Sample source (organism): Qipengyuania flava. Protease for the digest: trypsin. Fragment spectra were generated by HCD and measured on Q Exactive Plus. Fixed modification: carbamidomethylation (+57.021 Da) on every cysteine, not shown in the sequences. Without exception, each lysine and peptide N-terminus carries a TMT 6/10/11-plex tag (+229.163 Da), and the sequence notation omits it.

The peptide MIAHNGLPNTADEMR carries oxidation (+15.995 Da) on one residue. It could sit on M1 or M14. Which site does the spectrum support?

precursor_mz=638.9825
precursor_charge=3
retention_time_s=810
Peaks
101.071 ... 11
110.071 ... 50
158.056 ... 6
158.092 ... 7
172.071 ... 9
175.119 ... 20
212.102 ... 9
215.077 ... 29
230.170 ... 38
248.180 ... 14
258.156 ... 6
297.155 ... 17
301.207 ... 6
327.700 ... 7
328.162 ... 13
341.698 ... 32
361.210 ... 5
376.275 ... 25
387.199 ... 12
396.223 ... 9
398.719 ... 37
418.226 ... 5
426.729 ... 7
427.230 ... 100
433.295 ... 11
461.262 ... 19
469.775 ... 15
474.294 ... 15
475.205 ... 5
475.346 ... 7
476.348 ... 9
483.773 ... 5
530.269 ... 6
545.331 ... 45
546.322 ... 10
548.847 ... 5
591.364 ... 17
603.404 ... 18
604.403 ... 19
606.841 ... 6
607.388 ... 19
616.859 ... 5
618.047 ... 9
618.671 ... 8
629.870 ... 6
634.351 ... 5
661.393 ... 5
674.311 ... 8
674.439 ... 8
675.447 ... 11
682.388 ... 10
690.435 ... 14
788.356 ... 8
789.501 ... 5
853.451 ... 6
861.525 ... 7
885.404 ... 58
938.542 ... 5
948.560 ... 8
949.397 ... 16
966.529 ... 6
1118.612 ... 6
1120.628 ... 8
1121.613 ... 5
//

Ion evidence (b(5)^2 at 398.719, b(6)^2 at 427.230 and b(3) at 545.331) fits M14, not M1. The modified site is M14, giving MIAHNGLPNTADEM[+15.9949]R.

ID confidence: near certain
Marked peaks: Imm-H 110.071 | y(1)-NH3 158.092 | y(1) 175.119 | intact tag 230.170 | y(2)-CH4SO 258.156 | b(4)^2 341.698 | b(1) 361.210 | y(3)-CH4SO 387.199 | b(5)^2 398.719 | b(6)-H2O^2 418.226 | b(6)^2 427.230 | b(2) 474.294 | y(8)^2 475.205 | b(7)^2 483.773 | b(3) 545.331 | y(6)-CH4SO 674.311 | b(4) 682.388 | y(7)-CH4SO 788.356 | b(6) 853.451 | y(8)-CH4SO 885.404 | a(7) 938.542 | y(8) 949.397 | b(7) 966.529